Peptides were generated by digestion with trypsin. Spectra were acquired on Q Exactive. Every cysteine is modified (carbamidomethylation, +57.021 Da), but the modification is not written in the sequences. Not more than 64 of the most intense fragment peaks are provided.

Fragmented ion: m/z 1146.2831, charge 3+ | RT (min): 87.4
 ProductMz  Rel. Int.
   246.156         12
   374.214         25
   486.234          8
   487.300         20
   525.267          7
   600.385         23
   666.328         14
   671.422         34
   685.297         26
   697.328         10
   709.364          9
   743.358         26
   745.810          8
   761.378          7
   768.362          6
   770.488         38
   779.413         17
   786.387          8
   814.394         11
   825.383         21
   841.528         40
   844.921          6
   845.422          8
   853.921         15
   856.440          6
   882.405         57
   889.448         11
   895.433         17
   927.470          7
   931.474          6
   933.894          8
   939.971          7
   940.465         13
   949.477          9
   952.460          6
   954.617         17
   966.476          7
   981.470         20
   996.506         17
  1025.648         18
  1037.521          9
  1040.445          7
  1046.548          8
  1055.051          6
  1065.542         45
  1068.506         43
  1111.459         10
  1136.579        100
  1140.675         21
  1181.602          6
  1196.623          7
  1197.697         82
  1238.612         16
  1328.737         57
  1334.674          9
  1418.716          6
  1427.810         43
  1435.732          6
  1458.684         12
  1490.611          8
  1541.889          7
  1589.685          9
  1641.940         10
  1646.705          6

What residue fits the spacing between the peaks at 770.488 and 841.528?
Subtraction gives 71.040, which matches the residue mass of alanine (A) (71.037).

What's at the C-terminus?
Arginine [R].

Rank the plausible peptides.
VPQEACPLGLAPTTSTTATLVMGDALAVALLQAR - 99%

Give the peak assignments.
1136.58 is b(11), 1197.70 is y(12), 1328.74 is y(13), 1065.54 is b(10), 1427.81 is y(14), 841.53 is y(8), 770.49 is y(7), 671.42 is y(6), 685.30 is b(6), 374.21 is y(3), 600.39 is y(5), 1140.68 is y(11), 487.30 is y(4), 1025.65 is y(10), 954.62 is y(9), 895.43 is b(8), 246.16 is y(2), 1641.94 is y(16), 1334.67 is b(13), 525.27 is b(5), 952.46 is b(9), 1435.73 is b(14)